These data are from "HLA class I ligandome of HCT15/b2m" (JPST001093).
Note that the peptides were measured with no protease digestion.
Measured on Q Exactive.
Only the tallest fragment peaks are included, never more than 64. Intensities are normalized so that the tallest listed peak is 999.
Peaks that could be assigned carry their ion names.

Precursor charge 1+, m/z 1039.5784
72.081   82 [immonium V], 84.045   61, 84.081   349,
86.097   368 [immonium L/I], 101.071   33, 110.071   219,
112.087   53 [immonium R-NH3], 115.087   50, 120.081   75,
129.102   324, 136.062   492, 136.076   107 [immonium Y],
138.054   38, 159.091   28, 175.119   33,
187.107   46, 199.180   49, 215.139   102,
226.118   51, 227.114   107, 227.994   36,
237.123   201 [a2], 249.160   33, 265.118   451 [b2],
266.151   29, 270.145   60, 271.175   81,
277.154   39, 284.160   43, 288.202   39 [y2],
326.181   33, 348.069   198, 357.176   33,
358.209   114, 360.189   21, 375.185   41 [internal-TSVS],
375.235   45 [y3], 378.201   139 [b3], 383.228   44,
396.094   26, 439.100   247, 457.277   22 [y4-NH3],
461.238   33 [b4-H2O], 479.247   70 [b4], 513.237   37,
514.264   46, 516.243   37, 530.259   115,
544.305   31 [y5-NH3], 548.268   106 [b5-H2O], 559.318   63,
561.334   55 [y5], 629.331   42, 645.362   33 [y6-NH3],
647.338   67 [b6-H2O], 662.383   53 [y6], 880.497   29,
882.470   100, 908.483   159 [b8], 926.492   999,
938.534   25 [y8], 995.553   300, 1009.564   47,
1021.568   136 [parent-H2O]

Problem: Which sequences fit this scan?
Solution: {"TYITSVSRL": "99%"}